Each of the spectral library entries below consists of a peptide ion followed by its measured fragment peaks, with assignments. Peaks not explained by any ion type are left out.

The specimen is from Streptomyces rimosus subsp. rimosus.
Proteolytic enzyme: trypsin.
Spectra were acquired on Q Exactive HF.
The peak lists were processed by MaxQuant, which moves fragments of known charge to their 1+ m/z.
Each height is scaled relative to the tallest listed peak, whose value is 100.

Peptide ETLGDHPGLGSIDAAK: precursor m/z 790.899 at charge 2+
110.072, 76 [H immonium]
129.103, 47 [y1-H2O]
130.087, 30 [y1-NH3]
147.113, 55 [y1]
201.123, 10 [y2-NH3]
213.087, 17 [b2-H2O]
218.151, 23 [y2]
231.097, 11 [b2]
289.186, 23 [y3]
326.172, 9 [b3-H2O]
404.217, 12 [y4]
517.307, 8 [y5]
635.279, 11 [b6-H2O]
653.289, 27 [b6]
661.349, 10 [y7]
682.328, 13 [b14++]
831.451, 15 [y9]
928.511, 100 [y10]
1274.605, 8 [b13-H2O]
1292.623, 17 [b13]
1350.705, 15 [y14]
1434.679, 10 [b15]
Estimated probability: 99%

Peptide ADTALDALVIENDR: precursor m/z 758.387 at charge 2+
157.134, 5 [internal-AL-CO]
173.093, 12 [internal-TA]
175.120, 34 [y1]
185.129, 8 [internal-AL]
187.072, 13 [b2]
215.140, 26 [internal-IE-CO]
225.124, 16 [internal-IE-H2O]
243.134, 8 [internal-IE]
270.109, 38 [b3-H2O]
288.120, 35 [b3]
300.156, 29 [internal-ALD]
341.147, 34 [b4-H2O]
359.157, 20 [b4]
371.194, 10 [internal-ALDA]
401.205, 8 [internal-DTAL]
404.190, 15 [y3]
454.233, 9 [b5-H2O]
472.244, 12 [b5]
533.234, 26 [y4]
569.258, 6 [b6-H2O]
587.267, 6 [b6]
640.295, 6 [b7-H2O]
646.317, 61 [y5]
658.307, 10 [b7]
745.386, 68 [y6]
858.470, 51 [y7]
929.508, 55 [y8]
983.543, 61 [b10]
1044.535, 100 [y9]
1157.619, 50 [y10]
1228.661, 12 [y11]
Estimated probability: 99%

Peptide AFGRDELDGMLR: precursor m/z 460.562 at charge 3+
102.056, 16 [E immonium]
104.054, 6 [M immonium]
112.088, 7 [R-NH3 immonium]
120.081, 100 [F immonium]
158.093, 10 [y1-NH3]
175.120, 65 [y1]
191.118, 25 [a2]
271.176, 14 [y2-NH3]
288.204, 19 [y2]
432.235, 12 [b4]
476.268, 33 [y4]
591.295, 22 [y5]
1143.558, 10 [y10-H2O]
1161.572, 51 [y10]
1308.639, 25 [y11]
Estimated probability: 99%